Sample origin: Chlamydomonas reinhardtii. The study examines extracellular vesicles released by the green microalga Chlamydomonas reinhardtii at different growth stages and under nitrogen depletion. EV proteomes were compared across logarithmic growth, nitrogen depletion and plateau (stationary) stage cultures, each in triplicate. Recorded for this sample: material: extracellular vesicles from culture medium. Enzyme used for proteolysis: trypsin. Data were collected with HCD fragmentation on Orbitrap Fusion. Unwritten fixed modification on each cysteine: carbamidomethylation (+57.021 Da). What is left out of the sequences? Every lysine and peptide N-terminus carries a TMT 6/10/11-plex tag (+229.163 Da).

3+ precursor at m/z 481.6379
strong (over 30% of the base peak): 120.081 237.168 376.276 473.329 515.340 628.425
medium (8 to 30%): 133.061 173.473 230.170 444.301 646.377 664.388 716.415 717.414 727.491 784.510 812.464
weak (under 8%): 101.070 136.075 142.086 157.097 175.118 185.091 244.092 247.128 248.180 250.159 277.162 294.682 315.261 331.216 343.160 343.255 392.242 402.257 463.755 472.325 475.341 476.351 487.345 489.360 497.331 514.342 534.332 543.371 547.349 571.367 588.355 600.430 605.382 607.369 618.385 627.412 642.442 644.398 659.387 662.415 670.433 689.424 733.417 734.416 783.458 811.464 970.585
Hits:
* LTAIVGADPK 99%
Formula: C60[13C]8H117N13[15N]2O18
Theoretical neutral mass: 1441.8910 Da
Precursor error: +0.6 ppm
Intensity explained: 61%
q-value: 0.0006
Organism: Chlamydomonas reinhardtii
Neutral mass: 1441.892 Da
Marked peaks: [(157.10, "int. VG"), (230.17, "cleaved tag"), (237.17, "y2++"), (244.09, "int. GAD"), (294.68, "y3++"), (315.26, "a1"), (343.16, "int. VGAD"), (343.26, "b1"), (376.28, "y1"), (444.30, "b2"), (473.33, "y2"), (487.35, "a3"), (497.33, "b3-H2O"), (515.34, "b3"), (588.36, "y3"), (600.43, "a4"), (628.43, "b4"), (659.39, "y4"), (716.42, "y5"), (727.49, "b5"), (784.51, "b6"), (970.59, "b8")]